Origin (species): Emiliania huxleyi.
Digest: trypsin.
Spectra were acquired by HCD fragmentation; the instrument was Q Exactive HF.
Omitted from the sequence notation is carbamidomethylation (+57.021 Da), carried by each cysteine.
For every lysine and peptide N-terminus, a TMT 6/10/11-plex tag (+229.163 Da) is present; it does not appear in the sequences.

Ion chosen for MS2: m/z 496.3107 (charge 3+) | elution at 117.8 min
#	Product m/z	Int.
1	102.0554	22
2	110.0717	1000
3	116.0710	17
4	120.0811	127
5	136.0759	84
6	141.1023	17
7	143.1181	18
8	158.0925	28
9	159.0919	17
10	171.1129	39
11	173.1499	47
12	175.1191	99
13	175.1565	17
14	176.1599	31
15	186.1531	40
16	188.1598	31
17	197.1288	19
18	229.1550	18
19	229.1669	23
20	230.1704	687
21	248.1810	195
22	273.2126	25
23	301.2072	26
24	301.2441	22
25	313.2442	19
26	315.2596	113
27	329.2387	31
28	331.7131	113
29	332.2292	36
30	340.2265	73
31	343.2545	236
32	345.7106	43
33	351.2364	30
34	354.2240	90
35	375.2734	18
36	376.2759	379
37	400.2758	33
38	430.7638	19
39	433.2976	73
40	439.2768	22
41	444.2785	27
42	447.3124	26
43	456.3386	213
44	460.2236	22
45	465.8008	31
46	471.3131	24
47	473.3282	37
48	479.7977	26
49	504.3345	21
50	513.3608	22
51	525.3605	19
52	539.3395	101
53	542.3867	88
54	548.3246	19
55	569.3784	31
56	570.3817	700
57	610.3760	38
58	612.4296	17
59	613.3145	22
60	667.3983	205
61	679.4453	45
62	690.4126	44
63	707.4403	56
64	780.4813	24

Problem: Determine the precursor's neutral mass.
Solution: The value is 1485.910 Da, the product of (m/z − 1.00728) and 3.

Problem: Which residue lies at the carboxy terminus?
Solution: Lysine, K.

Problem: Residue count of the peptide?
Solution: Its length is 9 residues.

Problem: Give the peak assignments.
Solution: {"376.2759": "y1 +K", "539.3395": "y2 +Y", "610.3760": "y3 +A", "667.3983": "y4 +G", "780.4813": "y5 +L", "343.2545": "b1 +I", "456.3386": "b2 +L", "570.3817": "b3 +N", "707.4403": "b4 +H", "354.2240": "b4++", "439.2768": "b6++ +LG", "690.4126": "b4-NH3", "345.7106": "b4-NH3++", "430.7638": "b6-NH3++", "315.2596": "a1", "542.3867": "a3", "679.4453": "a4", "143.1181": "internal LG-CO", "171.1129": "internal LG", "110.0717": "immonium H", "136.0759": "immonium Y", "230.1704": "cleaved tag"}

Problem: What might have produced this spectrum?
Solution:
- ILNHLGAYK (confidence 0.99)

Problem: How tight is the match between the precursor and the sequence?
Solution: The theoretical value, m/z 496.3097, yields a relative error of +2.0 ppm.

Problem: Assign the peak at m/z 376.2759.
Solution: What appears at m/z 376.2759 is y1, namely the last residue (K), charge 1+.

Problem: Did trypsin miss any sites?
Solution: Missed cleavages: none.